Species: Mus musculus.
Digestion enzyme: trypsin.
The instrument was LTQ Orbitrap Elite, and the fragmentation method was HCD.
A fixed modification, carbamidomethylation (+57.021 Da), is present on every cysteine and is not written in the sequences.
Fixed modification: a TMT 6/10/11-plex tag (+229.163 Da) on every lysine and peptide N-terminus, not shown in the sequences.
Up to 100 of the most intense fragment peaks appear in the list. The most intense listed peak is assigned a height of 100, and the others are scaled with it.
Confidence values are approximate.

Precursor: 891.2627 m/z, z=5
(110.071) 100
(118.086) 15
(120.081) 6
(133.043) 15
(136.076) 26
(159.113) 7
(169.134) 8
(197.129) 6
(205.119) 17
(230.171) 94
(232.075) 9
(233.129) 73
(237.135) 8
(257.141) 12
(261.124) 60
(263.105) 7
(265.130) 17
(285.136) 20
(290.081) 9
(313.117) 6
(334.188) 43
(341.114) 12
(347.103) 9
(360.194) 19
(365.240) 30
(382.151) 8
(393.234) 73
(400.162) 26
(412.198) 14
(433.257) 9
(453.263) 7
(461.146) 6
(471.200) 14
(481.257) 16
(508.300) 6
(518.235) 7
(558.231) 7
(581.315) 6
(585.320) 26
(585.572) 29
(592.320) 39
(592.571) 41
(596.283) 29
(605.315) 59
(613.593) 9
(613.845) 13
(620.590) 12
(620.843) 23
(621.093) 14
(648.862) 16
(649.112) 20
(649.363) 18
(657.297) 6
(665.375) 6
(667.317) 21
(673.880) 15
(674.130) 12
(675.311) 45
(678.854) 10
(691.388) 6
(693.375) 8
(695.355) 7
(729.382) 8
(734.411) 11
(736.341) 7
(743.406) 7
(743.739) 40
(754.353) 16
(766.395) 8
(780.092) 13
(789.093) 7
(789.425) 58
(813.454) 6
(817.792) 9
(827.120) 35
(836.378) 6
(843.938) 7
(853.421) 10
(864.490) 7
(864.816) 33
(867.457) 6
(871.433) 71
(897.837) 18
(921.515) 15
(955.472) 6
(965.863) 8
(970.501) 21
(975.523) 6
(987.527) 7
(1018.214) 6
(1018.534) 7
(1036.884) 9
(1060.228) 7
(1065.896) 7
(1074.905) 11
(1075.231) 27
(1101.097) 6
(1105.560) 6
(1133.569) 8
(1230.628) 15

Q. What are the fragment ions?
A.
118.09	y1+ +V
205.12	y2+ +S
675.31	y6+
871.43	y8+ +PV
970.50	y9+ +V
1133.57	y10+ +Y
1230.63	y11+ +P
393.23	b1+ +Y
605.32	b3+ +PN(deam)
836.38	b5+ +CA
678.85	b7++ +YK
729.38	b8++ +T
843.94	b10++ +TQ
743.74	b13+++ +ANK
789.43	b14+++ +H
827.12	b15+++ +I
864.82	b16+++ +I
897.84	b17+++ +V
921.52	b18+++ +A
1036.88	b21+++ +CEG
1074.91	b22+++ +N
657.30	y6-H2O+
853.42	y8-H2O+
365.24	a1+
169.13	int(VP-CO)
197.13	int(VP)
232.08	int(CA)
233.13	int(PY-CO)
237.14	int(VH)
257.14	int(HF-CO)
261.12	int(PY)
263.11	int(FD)
285.14	int(HF)
290.08	int(CE)
334.19	int(PVH)
347.10	int(N(deam)CA)
360.19	int(PYV)
400.16	int(HFD)
433.26	int(VPVH)
461.15	int(CEGN)
471.20	int(HFDA)
481.26	int(PVHF)
596.28	int(PVHFD)
667.32	int(PVHFDA)
693.38	int(PYVPVH)
110.07	Imm-H
120.08	Imm-F
133.04	Imm-C(cam)
136.08	Imm-Y
230.17	tag ion
1075.23	b22+++ isotope

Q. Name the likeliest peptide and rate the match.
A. YPN(deam)CAYKTTQANKHIIVACEGNPYVPVHFDASV
Est. probability: 98%